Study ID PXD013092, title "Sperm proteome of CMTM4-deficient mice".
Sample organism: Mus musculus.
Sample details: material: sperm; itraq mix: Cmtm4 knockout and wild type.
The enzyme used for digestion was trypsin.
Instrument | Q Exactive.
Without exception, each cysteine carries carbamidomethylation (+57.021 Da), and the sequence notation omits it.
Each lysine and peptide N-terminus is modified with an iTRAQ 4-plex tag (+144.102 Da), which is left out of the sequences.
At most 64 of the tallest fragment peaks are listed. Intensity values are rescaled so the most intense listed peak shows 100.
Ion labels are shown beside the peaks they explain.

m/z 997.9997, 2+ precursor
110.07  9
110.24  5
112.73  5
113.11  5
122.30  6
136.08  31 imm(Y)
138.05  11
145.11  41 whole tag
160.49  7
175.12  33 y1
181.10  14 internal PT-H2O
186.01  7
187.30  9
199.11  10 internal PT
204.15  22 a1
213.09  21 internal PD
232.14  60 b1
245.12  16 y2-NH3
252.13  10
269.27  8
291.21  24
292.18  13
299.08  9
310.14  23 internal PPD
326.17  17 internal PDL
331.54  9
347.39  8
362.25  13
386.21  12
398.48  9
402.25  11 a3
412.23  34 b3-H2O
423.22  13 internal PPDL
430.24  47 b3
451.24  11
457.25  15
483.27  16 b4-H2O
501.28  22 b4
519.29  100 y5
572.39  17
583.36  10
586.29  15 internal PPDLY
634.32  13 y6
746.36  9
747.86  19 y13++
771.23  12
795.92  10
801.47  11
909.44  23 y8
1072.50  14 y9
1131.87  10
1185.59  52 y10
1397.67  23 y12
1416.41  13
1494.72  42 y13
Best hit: SPTAPPDLYFQDSGLSR, probability 99%
Chemical formula: C86[13C]3H135N22[15N]O29; Calculated monoisotopic mass: 1993.9867 Da; Mass error: -0.9 ppm; Intensity explained: 71%; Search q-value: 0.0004; Observed mass: 1993.985 Da